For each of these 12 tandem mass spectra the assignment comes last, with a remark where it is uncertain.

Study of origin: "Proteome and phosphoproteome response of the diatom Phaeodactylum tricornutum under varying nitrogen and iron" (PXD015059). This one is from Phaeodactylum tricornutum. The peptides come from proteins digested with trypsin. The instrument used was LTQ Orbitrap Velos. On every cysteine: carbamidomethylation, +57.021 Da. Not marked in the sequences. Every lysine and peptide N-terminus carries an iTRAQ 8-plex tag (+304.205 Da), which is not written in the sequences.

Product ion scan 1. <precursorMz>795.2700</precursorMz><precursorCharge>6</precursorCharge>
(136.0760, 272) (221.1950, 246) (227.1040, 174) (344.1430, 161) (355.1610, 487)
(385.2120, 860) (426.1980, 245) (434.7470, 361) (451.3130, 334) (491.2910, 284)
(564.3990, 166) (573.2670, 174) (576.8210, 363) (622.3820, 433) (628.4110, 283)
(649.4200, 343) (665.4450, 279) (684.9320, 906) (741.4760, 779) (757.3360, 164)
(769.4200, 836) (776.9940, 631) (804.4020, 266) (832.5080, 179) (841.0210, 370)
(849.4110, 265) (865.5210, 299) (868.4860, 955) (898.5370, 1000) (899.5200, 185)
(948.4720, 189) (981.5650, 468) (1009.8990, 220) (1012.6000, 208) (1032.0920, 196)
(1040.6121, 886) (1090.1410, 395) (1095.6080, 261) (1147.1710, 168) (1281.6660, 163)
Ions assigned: 451.3130 -> y1 | 564.3990 -> y2 | 665.4450 -> y3 | 865.5210 -> y5 | 649.4200 -> y6^2 | 684.9320 -> y7^2 | 741.4760 -> y8^2 | 776.9940 -> y9^2 | 841.0210 -> y10^2 | 898.5370 -> y11^2 | 1040.6121 -> y14^2 | 1090.1410 -> y15^2 | 1009.8990 -> y22^3 | 622.3820 -> b3 | 769.4200 -> b4 | 868.4860 -> b5 | 981.5650 -> b6 | 1095.6080 -> b7 | 1281.6660 -> b9 | 832.5080 -> y10-NH3^2 | 1032.0920 -> y14-NH3^2 | 491.2910 -> b2-H2O | 344.1430 -> internal LDD | 355.1610 -> internal PEQ | 426.1980 -> internal PEQA | 573.2670 -> internal PEQAF | 136.0760 -> imm. Y
Best match: GFLM[Oxidation]VLNGELDDLPEQAFYLVGNIDQAIAKAETLK as its M+2 isotope
Assignment confidence: 85%
Also possible: GFLM[Oxidation]VLNGELDDLPEQ[Deamidated]AFYLVGNIDQAIAKAETLK as its M+1 isotope (10%)
The extra dalton could be deamidation or an isotope peak.
Intensity explained: 76%

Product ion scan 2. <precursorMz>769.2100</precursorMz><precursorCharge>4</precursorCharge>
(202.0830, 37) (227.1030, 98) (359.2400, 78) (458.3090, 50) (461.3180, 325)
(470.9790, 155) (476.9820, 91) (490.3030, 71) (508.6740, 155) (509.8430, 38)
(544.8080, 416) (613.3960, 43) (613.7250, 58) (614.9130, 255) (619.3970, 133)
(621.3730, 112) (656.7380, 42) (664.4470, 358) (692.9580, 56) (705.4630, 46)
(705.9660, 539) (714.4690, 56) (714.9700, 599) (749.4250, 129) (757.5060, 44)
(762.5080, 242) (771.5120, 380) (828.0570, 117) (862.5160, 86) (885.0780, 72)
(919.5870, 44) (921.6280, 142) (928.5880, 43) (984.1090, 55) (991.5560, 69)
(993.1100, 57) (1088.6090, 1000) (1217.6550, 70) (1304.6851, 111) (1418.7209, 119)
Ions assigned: 359.2400 -> y3 | 458.3090 -> y4 | 621.3730 -> y5 | 749.4250 -> y6 | 862.5160 -> y7 | 991.5560 -> y8 | 1088.6090 -> y9 | 544.8080 -> y9^2 | 1217.6550 -> y10 | 1304.6851 -> y11 | 1418.7209 -> y12 | 921.6280 -> b3 | 461.3180 -> b3^2 | 509.8430 -> b4^2 | 614.9130 -> b6^2 | 664.4470 -> b7^2 | 714.9700 -> b8^2 | 771.5120 -> b9^2 | 828.0570 -> b10^2 | 885.0780 -> b11^2 | 928.5880 -> b12^2 | 993.1100 -> b13^2 | 705.9660 -> b8-H2O^2 | 762.5080 -> b9-H2O^2 | 919.5870 -> b12-H2O^2 | 984.1090 -> b13-H2O^2 | 202.0830 -> internal NS | 227.1030 -> internal EP
Best match: KLAPPLVTLLNSEPEIQYVALR as its M+1 isotope
Assignment confidence: 99%
Also possible: n/a
Intensity explained: 86%

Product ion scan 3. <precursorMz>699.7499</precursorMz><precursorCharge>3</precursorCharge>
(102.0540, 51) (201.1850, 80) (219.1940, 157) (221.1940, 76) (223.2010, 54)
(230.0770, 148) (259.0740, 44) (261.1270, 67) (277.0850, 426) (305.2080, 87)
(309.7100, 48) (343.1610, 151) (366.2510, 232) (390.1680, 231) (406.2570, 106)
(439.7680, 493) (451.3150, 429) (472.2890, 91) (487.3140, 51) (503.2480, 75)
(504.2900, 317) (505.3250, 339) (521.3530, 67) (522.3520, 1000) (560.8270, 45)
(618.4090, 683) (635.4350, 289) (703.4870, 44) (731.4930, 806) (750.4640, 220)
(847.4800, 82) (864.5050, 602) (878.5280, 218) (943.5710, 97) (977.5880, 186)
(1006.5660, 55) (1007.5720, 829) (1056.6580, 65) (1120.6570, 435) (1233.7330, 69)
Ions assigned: 451.3150 -> y1 | 522.3520 -> y2 | 635.4350 -> y3 | 750.4640 -> y4 | 864.5050 -> y5 | 977.5880 -> y6 | 406.2570 -> b1 | 505.3250 -> b2 | 618.4090 -> b3 | 731.4930 -> b4 | 878.5280 -> b5 | 1007.5720 -> b6 | 1120.6570 -> b7 | 1233.7330 -> b8 | 309.7100 -> y3-NH3^2 | 847.4800 -> y5-NH3 | 487.3140 -> b2-H2O | 943.5710 -> b6-CH4SO | 1056.6580 -> b7-CH4SO | 230.0770 -> internal NN[Deamidated] | 259.0740 -> internal M[Oxidation]E-H2O | 261.1270 -> internal IM[Oxidation] | 277.0850 -> internal M[Oxidation]E | 343.1610 -> internal INN[Deamidated] | 390.1680 -> internal IM[Oxidation]E | 503.2480 -> internal LIM[Oxidation]E | 102.0540 -> imm. E
Best match: TVLIM[Oxidation]ELINN[Deamidated]IAK
Assignment confidence: 98%
Also possible: n/a
Precursor mass error: -4.7 ppm; Intensity explained: 81%

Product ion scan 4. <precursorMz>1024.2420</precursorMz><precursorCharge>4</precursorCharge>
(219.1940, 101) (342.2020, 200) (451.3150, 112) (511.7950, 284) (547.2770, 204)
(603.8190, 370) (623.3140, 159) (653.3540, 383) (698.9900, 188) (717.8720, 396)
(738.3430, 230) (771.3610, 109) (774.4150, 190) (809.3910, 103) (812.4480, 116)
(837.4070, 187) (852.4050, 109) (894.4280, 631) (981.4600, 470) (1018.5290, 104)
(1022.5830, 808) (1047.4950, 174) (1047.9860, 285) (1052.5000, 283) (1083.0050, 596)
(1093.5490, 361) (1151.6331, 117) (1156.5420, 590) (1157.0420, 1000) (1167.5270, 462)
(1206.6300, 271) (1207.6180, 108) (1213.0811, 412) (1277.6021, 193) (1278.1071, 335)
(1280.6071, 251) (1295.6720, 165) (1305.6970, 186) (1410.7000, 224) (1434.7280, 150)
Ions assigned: no ion series assigned
Best match: no confident match

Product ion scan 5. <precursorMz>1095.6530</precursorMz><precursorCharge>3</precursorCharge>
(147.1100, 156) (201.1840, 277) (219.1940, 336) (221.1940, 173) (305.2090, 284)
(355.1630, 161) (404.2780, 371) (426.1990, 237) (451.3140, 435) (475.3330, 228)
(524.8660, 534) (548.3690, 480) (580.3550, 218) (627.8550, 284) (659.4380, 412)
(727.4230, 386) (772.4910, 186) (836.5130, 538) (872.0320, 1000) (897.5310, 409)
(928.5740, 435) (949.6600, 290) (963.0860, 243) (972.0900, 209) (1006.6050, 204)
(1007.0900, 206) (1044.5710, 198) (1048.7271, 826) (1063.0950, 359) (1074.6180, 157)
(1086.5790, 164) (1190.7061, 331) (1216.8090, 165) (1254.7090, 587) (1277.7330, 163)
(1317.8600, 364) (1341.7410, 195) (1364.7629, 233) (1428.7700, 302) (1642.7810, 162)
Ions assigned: 451.3140 -> y1 | 580.3550 -> y2 | 727.4230 -> y3 | 897.5310 -> y5 | 1044.5710 -> y6 | 1254.7090 -> y8 | 627.8550 -> y8^2 | 1341.7410 -> y9 | 1428.7700 -> y10 | 404.2780 -> b1 | 949.6600 -> b3 | 475.3330 -> b3^2 | 1048.7271 -> b4 | 524.8660 -> b4^2 | 1216.8090 -> b6 | 1317.8600 -> b7 | 659.4380 -> b7^2 | 836.5130 -> b10^2 | 872.0320 -> b11^2 | 928.5740 -> b12^2 | 972.0900 -> b13^2 | 1190.7061 -> y8-CH4SO | 1277.7330 -> y9-CH4SO | 1364.7629 -> y10-CH4SO | 963.0860 -> b13-H2O^2 | 1006.6050 -> b14-H2O^2 | 1007.0900 -> b14-NH3^2 | 426.1990 -> internal PQEA | 305.2090 -> tag ion
Best match: VLKVPATPQEALSSPLM[Oxidation]GLFEK as its M+1 isotope
Assignment confidence: 98%
Also possible: n/a
Intensity explained: 80%

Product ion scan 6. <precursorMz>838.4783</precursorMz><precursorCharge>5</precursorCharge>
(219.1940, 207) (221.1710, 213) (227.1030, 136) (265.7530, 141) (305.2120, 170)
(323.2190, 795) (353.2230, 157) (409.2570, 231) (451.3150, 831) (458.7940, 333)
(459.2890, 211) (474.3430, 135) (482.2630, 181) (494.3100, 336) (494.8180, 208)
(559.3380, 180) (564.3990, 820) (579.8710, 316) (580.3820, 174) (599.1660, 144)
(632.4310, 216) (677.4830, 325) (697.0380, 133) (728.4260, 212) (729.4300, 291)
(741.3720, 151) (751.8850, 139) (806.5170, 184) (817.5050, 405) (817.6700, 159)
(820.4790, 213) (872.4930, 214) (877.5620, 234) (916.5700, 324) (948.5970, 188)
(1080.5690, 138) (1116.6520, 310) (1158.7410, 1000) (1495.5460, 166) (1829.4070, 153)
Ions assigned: 451.3150 -> y1 | 564.3990 -> y2 | 677.4830 -> y3 | 806.5170 -> y4 | 877.5620 -> y5 | 948.5970 -> y6 | 1158.7410 -> y8 | 579.8710 -> y8^2 | 632.4310 -> b3 | 817.5050 -> b5 | 916.5700 -> b6 | 1116.6520 -> b8 | 227.1030 -> internal PE | 305.2120 -> tag ion
Best match: TLIQGVAEFCPEAVIAIISNPVNSTVPIAAEILK as its M+2 isotope
Assignment confidence: 60%
Also possible: TLIQGVAEFCPEAVIAIISN[Deamidated]PVNSTVPIAAEILK as its M+1 isotope (15%); TLIQGVAEFCPEAVIAIISNPVN[Deamidated]STVPIAAEILK as its M+1 isotope (15%)
The extra dalton could be deamidation or an isotope peak.

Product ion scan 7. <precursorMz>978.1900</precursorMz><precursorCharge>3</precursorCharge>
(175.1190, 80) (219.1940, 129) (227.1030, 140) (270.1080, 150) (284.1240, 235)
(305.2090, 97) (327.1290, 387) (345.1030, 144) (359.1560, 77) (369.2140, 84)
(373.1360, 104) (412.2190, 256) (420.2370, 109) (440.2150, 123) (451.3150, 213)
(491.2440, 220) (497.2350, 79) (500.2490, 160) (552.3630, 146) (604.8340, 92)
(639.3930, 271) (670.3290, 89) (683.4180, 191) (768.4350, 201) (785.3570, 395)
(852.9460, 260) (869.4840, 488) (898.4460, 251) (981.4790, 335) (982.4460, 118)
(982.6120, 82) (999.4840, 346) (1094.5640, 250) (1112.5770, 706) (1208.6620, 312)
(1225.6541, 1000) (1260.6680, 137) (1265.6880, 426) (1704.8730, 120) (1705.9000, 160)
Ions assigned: 451.3150 -> y1 | 552.3630 -> y2 | 639.3930 -> y3 | 768.4350 -> y4 | 869.4840 -> y5 | 1208.6620 -> y8 | 604.8340 -> y8^2 | 1265.6880 -> y9 | 1704.8730 -> y14 | 852.9460 -> y14^2 | 420.2370 -> b1 | 670.3290 -> b3 | 785.3570 -> b4 | 898.4460 -> b5 | 999.4840 -> b6 | 1112.5770 -> b7 | 1225.6541 -> b8 | 981.4790 -> b6-H2O | 1094.5640 -> b7-H2O | 227.1030 -> internal PE | 270.1080 -> internal PGD | 284.1240 -> internal GPE | 327.1290 -> internal PGDG | 497.2350 -> internal PGDGIG | 305.2090 -> tag ion
Best match: DSYDITLLPGDGIGPEITESTK as its M+3 isotope
Assignment confidence: 99%
Also possible: n/a
Intensity explained: 77%

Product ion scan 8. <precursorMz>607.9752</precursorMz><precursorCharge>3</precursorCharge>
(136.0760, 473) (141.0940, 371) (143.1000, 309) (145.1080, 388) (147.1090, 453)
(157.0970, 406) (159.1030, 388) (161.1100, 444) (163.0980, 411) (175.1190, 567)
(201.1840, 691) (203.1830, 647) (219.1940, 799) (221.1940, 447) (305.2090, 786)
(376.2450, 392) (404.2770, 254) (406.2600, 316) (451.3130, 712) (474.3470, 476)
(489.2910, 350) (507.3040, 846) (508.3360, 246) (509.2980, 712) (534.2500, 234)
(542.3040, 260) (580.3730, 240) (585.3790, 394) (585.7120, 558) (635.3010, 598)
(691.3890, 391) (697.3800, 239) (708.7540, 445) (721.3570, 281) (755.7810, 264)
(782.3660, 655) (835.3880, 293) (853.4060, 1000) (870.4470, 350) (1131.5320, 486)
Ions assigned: no ion series assigned
Best match: not identified

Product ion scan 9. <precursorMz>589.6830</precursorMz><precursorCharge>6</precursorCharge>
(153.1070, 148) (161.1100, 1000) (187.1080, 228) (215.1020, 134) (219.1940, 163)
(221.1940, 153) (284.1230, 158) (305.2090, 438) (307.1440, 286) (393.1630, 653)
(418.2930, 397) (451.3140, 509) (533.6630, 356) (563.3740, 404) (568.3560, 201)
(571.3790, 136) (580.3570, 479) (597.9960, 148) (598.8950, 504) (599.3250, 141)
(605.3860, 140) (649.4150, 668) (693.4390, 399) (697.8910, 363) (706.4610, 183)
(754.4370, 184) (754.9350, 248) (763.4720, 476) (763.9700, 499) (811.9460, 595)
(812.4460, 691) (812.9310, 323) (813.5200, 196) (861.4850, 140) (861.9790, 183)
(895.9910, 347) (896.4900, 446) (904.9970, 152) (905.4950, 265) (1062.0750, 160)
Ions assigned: 451.3140 -> y1 | 580.3570 -> y2 | 693.4390 -> y3 | 563.3740 -> y4^2 | 598.8950 -> y5^2 | 649.4150 -> y6^2 | 763.4720 -> y8^2 | 418.2930 -> b1 | 697.8910 -> b10^2 | 754.4370 -> b11^2 | 811.9460 -> b12^2 | 861.4850 -> b13^2 | 904.9970 -> b14^2 | 895.9910 -> b14-H2O^2 | 896.4900 -> b14-NH3^2 | 187.1080 -> internal VS | 215.1020 -> internal DV | 305.2090 -> tag ion | 754.9350 -> b11^2 13C | 763.9700 -> y8^2 13C | 812.4460 -> b12^2 13C | 861.9790 -> b13^2 13C | 905.4950 -> b14^2 13C
Best match: ITGM[Oxidation]AFRVPTIDVSVVDLTAKLEK as its M+1 isotope
Assignment confidence: 95%
Also possible: n/a
Intensity explained: 66%

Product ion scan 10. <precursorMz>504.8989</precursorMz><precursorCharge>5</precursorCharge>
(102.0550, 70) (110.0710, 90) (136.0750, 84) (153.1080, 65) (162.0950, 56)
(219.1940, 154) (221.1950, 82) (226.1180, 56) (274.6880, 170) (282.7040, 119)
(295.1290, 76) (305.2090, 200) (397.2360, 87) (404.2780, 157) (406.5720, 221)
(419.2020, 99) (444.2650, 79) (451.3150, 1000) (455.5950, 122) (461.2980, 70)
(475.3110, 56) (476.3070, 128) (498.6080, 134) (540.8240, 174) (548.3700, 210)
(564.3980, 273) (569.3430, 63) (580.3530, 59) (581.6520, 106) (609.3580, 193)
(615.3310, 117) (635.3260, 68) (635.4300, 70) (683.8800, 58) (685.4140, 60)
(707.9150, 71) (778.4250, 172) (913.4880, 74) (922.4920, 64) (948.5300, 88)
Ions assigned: 451.3150 -> y1 | 548.3700 -> y2 | 274.6880 -> y2^2 | 444.2650 -> y5^2 | 707.9150 -> y10^2 | 404.2780 -> b1 | 475.3110 -> b2 | 102.0550 -> imm. E | 110.0710 -> imm. H | 305.2090 -> tag ion
Best match: VAPEAHPVLLTEAPQNPK as its M+1 isotope
Assignment confidence: 55%
Also possible: n/a

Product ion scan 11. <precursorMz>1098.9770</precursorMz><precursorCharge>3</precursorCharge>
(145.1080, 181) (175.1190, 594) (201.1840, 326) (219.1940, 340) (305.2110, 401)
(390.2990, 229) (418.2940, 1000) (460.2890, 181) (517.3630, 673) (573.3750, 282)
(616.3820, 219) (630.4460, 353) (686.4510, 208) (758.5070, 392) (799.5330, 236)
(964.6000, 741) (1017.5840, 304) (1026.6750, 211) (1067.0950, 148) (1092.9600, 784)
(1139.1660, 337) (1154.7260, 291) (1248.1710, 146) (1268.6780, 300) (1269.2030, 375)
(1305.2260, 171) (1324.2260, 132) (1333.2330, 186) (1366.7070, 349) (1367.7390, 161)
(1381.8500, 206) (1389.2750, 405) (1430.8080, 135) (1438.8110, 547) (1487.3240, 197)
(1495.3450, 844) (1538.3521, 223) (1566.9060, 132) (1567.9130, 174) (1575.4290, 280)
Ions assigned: 175.1190 -> y1 | 460.2890 -> y4 | 573.3750 -> y5 | 686.4510 -> y6 | 799.5330 -> y7 | 1026.6750 -> y9 | 1154.7260 -> y10 | 1381.8500 -> y12 | 964.6000 -> y14^2 | 1139.1660 -> y17^2 | 1389.2750 -> y22^2 | 1438.8110 -> y23^2 | 418.2940 -> b1 | 517.3630 -> b2 | 630.4460 -> b3 | 758.5070 -> b4 | 1017.5840 -> b7 | 1366.7070 -> b10 | 1248.1710 -> b17^2 | 1324.2260 -> y21-NH3^2 | 1495.3450 -> b22-NH3^2 | 390.2990 -> a1 | 1092.9600 -> precursor-NH3^3 | 305.2110 -> tag ion
Best match: IVLQGSDFSDNKNLQNLLILTAIR as its M+1 isotope
Assignment confidence: 99%
Also possible: n/a
Intensity explained: 74%

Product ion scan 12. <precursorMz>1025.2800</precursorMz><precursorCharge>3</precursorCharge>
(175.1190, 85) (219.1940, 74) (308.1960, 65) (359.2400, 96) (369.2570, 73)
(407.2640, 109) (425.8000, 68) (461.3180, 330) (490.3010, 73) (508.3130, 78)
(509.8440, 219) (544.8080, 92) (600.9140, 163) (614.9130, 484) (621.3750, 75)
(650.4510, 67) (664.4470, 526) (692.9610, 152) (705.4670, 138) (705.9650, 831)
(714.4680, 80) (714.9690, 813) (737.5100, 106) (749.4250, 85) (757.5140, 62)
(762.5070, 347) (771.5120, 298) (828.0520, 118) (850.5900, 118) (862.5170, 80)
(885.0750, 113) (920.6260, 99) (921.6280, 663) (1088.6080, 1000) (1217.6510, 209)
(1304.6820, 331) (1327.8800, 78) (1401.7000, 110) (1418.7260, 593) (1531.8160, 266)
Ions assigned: 175.1190 -> y1 | 359.2400 -> y3 | 621.3750 -> y5 | 749.4250 -> y6 | 862.5170 -> y7 | 1088.6080 -> y9 | 544.8080 -> y9^2 | 1217.6510 -> y10 | 1304.6820 -> y11 | 1418.7260 -> y12 | 1531.8160 -> y13 | 737.5100 -> b1 | 369.2570 -> b1^2 | 850.5900 -> b2 | 425.8000 -> b2^2 | 921.6280 -> b3 | 461.3180 -> b3^2 | 509.8440 -> b4^2 | 614.9130 -> b6^2 | 1327.8800 -> b7 | 664.4470 -> b7^2 | 714.9690 -> b8^2 | 771.5120 -> b9^2 | 828.0520 -> b10^2 | 885.0750 -> b11^2 | 1401.7000 -> y12-NH3 | 705.9650 -> b8-H2O^2 | 762.5070 -> b9-H2O^2 | 308.1960 -> internal PPL | 407.2640 -> internal PPLV | 508.3130 -> internal PPLVT
Best match: KLAPPLVTLLNSEPEIQYVALR as its M+1 isotope
Assignment confidence: 99%
Also possible: n/a
Intensity explained: 90%